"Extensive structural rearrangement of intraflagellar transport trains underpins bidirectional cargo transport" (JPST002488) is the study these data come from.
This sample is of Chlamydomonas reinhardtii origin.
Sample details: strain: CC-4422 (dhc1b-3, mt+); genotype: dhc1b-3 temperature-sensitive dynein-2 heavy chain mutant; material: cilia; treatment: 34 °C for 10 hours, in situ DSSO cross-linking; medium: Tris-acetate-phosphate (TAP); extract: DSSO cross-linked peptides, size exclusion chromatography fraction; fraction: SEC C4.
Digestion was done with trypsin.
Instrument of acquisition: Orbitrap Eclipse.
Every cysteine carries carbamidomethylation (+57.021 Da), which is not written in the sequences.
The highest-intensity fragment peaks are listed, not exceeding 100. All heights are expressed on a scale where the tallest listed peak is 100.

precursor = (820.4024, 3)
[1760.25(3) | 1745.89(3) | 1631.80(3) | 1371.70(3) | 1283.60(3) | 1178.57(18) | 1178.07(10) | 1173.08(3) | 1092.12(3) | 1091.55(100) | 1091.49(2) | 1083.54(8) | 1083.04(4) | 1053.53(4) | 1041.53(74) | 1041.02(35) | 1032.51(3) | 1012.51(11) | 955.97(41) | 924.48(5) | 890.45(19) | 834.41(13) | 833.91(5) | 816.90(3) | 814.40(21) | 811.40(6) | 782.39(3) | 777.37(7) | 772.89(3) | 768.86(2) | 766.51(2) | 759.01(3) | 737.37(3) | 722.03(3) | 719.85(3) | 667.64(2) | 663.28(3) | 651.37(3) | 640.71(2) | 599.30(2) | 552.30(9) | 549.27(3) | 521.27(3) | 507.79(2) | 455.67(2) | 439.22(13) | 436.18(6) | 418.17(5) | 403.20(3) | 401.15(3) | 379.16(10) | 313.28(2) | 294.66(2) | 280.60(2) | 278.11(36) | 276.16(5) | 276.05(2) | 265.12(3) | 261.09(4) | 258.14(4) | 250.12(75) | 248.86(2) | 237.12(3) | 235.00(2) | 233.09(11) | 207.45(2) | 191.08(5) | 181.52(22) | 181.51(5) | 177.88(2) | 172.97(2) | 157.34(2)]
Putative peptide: NYTGIMLIDRNDELCVLYEK
Estimated confidence: 99%
Mods: only the fixed ones | Calculated monoisotopic mass: 2458.1872 Da | Backbone bonds with an ion: 16 of 19 | Neutral mass: 2458.185 Da
Ions assigned: 276.16 is y2 | 439.22 is y3 | 552.30 is y4 | 651.37 is y5 | 811.40 is y6 | 924.48 is y7 | 1053.53 is y8 | 719.85 is y11^2+ | 777.37 is y12^2+ | 833.91 is y13^2+ | 890.45 is y14^2+ | 955.97 is y15^2+ | 1012.51 is y16^2+ | 1041.02 is y17^2+ | 1091.55 is y18^2+ | 1173.08 is y19^2+ | 782.39 is y19^3+ | 278.11 is b2 | 379.16 is b3 | 436.18 is b4 | 549.27 is b5 | 258.14 is y2-18 | 1032.51 is y17-17^2+ | 1083.04 is y18-17^2+ | 261.09 is b2-17 | 418.17 is b4-18 | 663.28 is b6-17 | 250.12 is a2 | 521.27 is a5 | 814.40 is prec-18^3+ | 237.12 is YT-28 internal | 265.12 is YT internal | 403.20 is TGIM internal | 1041.53 is y17^2+ isotope | 1083.54 is y18-17^2+ isotope